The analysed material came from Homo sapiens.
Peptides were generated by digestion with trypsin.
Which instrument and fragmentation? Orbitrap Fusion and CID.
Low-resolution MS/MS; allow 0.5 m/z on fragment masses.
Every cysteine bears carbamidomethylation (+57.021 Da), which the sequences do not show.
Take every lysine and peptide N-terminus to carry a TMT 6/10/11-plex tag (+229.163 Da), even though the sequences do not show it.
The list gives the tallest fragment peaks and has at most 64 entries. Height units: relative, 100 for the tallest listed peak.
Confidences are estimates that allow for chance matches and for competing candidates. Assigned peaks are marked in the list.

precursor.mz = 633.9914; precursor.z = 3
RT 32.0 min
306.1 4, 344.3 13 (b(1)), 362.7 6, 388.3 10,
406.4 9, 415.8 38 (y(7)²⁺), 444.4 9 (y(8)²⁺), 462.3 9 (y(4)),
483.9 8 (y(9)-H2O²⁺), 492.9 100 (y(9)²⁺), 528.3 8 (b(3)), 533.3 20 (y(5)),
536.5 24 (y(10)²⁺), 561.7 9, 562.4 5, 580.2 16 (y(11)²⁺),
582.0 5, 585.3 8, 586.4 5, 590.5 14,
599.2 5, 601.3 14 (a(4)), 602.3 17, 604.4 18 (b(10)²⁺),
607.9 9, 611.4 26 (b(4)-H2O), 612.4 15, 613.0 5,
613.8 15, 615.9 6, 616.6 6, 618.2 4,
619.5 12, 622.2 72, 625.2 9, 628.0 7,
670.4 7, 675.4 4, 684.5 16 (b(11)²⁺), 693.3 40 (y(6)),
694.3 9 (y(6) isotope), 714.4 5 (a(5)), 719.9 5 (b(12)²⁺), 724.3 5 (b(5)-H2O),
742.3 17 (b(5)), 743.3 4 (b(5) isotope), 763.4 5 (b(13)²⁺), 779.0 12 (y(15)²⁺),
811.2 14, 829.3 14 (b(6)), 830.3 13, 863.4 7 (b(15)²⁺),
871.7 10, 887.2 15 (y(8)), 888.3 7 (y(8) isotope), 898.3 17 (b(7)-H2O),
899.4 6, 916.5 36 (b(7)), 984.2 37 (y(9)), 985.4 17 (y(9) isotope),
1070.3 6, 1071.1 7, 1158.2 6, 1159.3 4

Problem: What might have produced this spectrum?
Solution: NPSTISSPGHCASLSR [very high]

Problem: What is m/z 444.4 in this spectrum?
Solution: Assignment for m/z 444.4: y(8)²⁺, i.e. the last 8 residues (GHCASLSR), charge 2+.

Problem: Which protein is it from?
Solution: Regenerating islet-derived protein 3-alpha (REG3A, Q06141), residues 136 to 151.